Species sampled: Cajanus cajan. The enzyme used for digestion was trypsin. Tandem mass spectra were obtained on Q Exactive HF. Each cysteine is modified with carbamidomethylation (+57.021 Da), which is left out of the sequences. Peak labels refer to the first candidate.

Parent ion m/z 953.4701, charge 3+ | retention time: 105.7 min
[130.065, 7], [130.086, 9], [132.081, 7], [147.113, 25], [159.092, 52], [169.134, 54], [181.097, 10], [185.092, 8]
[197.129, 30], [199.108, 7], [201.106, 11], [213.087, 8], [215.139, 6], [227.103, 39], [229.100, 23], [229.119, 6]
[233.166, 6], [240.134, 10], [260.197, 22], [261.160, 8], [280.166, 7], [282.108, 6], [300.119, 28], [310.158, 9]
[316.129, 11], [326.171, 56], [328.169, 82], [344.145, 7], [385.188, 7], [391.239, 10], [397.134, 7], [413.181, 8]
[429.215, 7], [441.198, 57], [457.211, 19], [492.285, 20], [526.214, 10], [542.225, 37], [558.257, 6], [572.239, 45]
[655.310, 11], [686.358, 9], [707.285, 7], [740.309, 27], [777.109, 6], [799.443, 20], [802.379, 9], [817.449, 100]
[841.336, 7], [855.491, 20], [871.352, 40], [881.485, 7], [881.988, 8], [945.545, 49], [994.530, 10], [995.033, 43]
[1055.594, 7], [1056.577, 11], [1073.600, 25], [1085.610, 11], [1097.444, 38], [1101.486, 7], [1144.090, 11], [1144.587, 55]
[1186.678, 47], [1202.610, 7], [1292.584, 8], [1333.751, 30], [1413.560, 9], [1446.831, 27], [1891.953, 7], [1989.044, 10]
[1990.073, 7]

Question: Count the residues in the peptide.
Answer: Residue count: 24.

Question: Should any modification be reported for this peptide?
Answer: Negative.

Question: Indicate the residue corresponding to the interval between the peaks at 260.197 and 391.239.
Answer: The spacing comes out at 131.042. That corresponds to methionine (M), residue mass 131.040.

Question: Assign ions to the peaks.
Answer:
- y1, 147.113
- y2, 260.197
- y3, 391.239
- y4, 492.285
- y7, 817.449
- y8, 945.545
- y9, 1073.600
- y10, 1186.678
- y11, 1333.751
- y12, 1446.831
- y14^2, 881.485
- y16^2, 994.530
- y19^2, 1144.090
- b2, 229.100
- b3, 328.169
- b4, 457.211
- b5, 572.239
- b8, 871.352
- b10, 1097.444
- y1-NH3, 130.086
- y7-H2O, 799.443
- y9-H2O, 1055.594
- y9-NH3, 1056.577
- b3-H2O, 310.158
- a2, 201.106
- a4, 429.215
- int(PV-CO), 169.134
- int(PS), 185.092
- int(PV), 197.129
- int(PE-CO), 199.108
- int(DP), 213.087
- int(PE), 227.103
- int(VE), 229.119
- int(LF-CO), 233.166
- int(LF), 261.160
- int(DPS-H2O), 282.108
- int(DPS), 300.119
- int(EW), 316.129
- int(PVE), 326.171
- int(VED), 344.145
- int(PEW), 413.181
- int(PVED), 441.198
- int(PSDPE), 526.214
- int(PEWE), 542.225
- int(EWEL), 558.257
- int(PEWEL), 655.310
- int(PEWELF), 802.379
- immonium W, 159.092
- y14^2 iso1, 881.988

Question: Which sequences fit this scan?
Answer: MPVEDPSDPEWELFLQKPEVTMLK [98%]

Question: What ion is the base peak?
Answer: For m/z 817.449, the assignment is y7: the last 7 residues (PEVTMLK), charge 1+.